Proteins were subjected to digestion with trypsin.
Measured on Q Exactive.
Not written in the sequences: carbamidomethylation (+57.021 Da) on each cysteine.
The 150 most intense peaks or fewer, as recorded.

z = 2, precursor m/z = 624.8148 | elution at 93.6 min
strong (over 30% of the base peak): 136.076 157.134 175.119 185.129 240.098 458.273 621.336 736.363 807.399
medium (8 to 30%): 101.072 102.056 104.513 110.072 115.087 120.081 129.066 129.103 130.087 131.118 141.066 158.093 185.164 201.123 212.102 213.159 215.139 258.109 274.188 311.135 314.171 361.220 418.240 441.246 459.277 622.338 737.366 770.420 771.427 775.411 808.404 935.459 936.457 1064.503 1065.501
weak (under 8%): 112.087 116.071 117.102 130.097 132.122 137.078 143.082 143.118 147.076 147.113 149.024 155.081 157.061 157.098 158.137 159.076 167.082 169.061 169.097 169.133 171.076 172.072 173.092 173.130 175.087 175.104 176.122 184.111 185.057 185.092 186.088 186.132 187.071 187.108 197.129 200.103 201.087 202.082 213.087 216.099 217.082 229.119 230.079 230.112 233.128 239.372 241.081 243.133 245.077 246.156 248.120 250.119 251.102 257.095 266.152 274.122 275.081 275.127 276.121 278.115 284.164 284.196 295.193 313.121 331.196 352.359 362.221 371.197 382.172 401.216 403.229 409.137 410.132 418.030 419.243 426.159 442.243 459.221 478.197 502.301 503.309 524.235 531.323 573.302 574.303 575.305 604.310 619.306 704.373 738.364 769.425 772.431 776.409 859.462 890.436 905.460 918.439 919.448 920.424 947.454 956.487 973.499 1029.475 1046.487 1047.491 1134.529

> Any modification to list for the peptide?
Nope.

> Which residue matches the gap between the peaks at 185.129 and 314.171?
It works out to 129.042, which fits glutamate (E) (residue mass 129.043).

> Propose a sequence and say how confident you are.
ALEQADYPSVR
Assignment confidence: 99%

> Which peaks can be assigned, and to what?
immonium Q at 101.07, immonium E at 102.06, immonium R-NH3 at 112.09, immonium Y at 136.08, immonium Y+i at 137.08, int PS-CO at 157.10, a2 at 157.13, y1-NH3 at 158.09, a2+i at 158.14, int AD-CO at 159.08, int PS-H2O at 167.08, int SV-H2O at 169.10, y1 at 175.12, y1+i at 176.12, int PS at 185.09, b2 at 185.13, b2+i at 186.13, int AD at 187.07, int SV at 187.11, int QA at 200.10, int LE-CO at 215.14, int EQ-CO at 230.11, int EQ-H2O at 240.10, int LE at 243.13, int EQ at 258.11, y2 at 274.19, b3 at 314.17, y3 at 361.22, y3+i at 362.22, y4-NH3 at 441.25, y4 at 458.27, y4+i at 459.28, int QADY at 478.20, y5-NH3 at 604.31, y5 at 621.34, y5+i at 622.34, y6 at 736.36, y6+i at 737.37, y6+2i at 738.36, y7 at 807.40, y7+i at 808.40, y8-NH3 at 918.44, y8-NH3+i at 919.45, y8 at 935.46, y8+i at 936.46, y9-H2O at 1046.49, y9-H2O+i at 1047.49, y9 at 1064.50, y9+i at 1065.50

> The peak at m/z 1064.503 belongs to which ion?
The ion y9 gives the peak at m/z 1064.503; it corresponds to the last 9 residues (EQADYPSVR), charge 1+.

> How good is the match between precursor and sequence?
The error is +0.3 ppm relative to the theoretical m/z of 624.8146.